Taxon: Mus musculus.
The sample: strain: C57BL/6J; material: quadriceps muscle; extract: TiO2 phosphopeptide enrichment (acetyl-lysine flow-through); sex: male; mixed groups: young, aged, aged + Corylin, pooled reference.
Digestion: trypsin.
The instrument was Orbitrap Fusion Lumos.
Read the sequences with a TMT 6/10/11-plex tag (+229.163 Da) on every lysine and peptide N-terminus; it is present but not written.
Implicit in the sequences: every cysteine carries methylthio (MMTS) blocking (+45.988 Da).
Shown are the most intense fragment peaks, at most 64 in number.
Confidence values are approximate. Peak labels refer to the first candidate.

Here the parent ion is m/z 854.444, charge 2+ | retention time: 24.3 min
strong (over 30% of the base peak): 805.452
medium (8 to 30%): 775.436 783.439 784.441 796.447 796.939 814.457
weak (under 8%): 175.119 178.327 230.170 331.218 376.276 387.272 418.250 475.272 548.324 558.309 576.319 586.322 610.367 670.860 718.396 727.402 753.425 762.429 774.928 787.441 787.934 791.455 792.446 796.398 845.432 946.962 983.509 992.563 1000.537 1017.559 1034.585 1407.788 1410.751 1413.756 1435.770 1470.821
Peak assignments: 175.119 = y(1), 387.272 = y(3), 331.218 = b(1), 418.250 = b(2), 475.272 = b(3), 576.319 = b(4), 1000.537 = b(8), 610.367 = y(6)-H3PO4, 1034.585 = y(10)-H3PO4, 558.309 = b(4)-H2O, 983.509 = b(8)-NH3, 718.396 = b(13)-H3PO4++, 548.324 = a(4), 805.452 = parent-H3PO4++, 845.432 = parent-H2O++, 230.170 = intact tag
Peptide: TSGTPGNRPGS[Phospho]VIR
Probability: 99%
Formula: C65[13C]4H120N22[15N]O25P
Matched intensity: 51%
Bonds covered: 7 of 13
Protein: C-Jun-amino-terminal kinase-interacting protein 4 (Spag9, Q58A65)
Position in protein: 1178-1191
Order not fixed by the main ion series: P5-R8, P9-S11, V12-I13